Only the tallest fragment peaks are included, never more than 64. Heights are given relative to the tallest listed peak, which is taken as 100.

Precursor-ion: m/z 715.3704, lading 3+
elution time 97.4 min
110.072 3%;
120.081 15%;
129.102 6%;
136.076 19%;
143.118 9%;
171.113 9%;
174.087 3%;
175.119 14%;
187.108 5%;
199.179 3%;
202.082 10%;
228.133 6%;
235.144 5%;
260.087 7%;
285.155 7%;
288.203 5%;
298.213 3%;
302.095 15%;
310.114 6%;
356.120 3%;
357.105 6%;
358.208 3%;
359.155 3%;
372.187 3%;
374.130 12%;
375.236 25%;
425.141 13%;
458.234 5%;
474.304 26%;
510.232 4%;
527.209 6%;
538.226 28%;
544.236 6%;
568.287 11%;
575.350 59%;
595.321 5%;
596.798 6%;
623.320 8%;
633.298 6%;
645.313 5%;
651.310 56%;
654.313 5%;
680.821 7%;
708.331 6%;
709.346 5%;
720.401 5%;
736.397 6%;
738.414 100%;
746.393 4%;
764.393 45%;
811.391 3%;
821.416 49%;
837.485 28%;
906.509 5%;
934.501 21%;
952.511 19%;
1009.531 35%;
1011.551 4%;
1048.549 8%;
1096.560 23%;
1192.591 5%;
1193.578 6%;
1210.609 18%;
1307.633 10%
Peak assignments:
175.119  y1
288.203  y2
375.236  y3
474.304  y4
575.350  y5
738.414  y6
837.485  y7
952.511  y8
1009.531  y9
1096.560  y10
1210.609  y11
310.114  b3
425.141  b4
538.226  b5
651.310  b6
764.393  b7
821.416  b8
934.501  b9
1048.549  b10
568.287  b11²⁺
1192.591  b12
596.798  b12²⁺
1307.633  b13
654.313  b13²⁺
358.208  y3-NH3
720.401  y6-H2O
1193.578  y11-NH3
633.298  b6-H2O
746.393  b7-H2O
645.313  b13-H2O²⁺
510.232  a5
736.397  a7
906.509  a9
143.118  int IG-CO
171.113  int IG
174.087  int NS-CO
187.108  int VS
202.082  int NS
228.133  int LN
260.087  int SGD
285.155  int GLN
359.155  int SGDV
372.187  int GLNS
374.130  int NSGD
110.072  Imm-H
136.076  Imm-Y
Sequence: DGHDLLIGLNSGDVYTVSLR (prob. 0.99)
Modified residues: none
Formula: C93H150N26O32
Calculated monoisotopic mass: 2143.0909 Da
Precursor mass error: -0.7 ppm
Share of listed intensity explained: 87%
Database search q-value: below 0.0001
Neutral mass: 2143.089 Da
Stretches of unproven order: D1-H3

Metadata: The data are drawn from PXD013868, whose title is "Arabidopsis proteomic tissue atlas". The sample under study is from Arabidopsis thaliana. Sample conditions: strain: Columbia-0; genotype: wild type. The peptides result from digestion with trypsin. Fragment spectra were generated by HCD and measured on Q Exactive HF.